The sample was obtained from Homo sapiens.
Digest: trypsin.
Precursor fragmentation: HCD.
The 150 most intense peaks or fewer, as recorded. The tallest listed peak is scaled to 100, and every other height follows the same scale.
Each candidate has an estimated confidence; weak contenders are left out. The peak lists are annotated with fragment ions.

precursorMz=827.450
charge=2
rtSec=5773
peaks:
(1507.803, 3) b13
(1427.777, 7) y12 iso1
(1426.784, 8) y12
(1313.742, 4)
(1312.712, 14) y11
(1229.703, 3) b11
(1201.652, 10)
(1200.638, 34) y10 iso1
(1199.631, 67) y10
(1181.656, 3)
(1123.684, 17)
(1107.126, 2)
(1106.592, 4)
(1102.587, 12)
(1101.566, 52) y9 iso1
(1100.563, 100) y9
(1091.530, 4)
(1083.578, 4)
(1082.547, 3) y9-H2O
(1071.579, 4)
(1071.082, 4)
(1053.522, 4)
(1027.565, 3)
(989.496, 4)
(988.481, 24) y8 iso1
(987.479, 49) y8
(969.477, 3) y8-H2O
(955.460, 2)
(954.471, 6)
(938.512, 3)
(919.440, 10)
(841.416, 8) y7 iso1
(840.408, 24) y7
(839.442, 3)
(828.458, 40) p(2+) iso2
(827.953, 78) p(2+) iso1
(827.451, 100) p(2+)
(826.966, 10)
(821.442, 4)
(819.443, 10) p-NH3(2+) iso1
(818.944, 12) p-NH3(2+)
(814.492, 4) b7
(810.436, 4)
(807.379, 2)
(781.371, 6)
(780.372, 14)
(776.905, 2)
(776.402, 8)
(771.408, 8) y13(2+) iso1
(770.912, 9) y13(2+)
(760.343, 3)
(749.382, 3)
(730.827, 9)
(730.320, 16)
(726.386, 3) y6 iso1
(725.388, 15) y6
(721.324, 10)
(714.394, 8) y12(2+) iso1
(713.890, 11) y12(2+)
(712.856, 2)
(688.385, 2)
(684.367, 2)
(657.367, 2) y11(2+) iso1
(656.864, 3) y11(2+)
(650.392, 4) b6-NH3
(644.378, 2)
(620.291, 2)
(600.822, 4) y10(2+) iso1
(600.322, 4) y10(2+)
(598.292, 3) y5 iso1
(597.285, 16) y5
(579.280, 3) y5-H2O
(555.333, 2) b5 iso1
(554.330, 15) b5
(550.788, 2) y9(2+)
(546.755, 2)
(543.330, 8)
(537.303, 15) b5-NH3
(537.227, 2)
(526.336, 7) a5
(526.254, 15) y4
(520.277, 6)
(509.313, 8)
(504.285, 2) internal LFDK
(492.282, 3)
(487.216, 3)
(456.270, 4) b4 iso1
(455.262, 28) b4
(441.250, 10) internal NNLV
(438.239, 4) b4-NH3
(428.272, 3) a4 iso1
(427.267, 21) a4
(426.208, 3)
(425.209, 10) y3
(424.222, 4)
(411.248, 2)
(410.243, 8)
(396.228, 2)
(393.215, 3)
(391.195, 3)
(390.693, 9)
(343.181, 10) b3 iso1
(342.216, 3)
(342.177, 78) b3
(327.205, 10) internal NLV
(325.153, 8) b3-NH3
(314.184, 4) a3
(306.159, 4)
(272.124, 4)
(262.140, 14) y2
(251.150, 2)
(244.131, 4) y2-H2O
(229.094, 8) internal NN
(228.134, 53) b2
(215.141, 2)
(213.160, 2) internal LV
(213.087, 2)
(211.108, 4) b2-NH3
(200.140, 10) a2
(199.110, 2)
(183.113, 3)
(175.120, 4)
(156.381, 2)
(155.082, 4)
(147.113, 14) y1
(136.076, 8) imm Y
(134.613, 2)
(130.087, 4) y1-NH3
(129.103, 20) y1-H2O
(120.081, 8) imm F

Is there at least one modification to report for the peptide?
No, there is none to report.

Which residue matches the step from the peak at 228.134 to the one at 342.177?
The gap amounts to 114.043; the matching residue is asparagine (N) at residue mass 114.043.

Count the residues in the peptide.
It has 14 residues.

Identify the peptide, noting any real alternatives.
LNNLVLFDKATYDK
Confidence in the match: 99%
Other candidates: -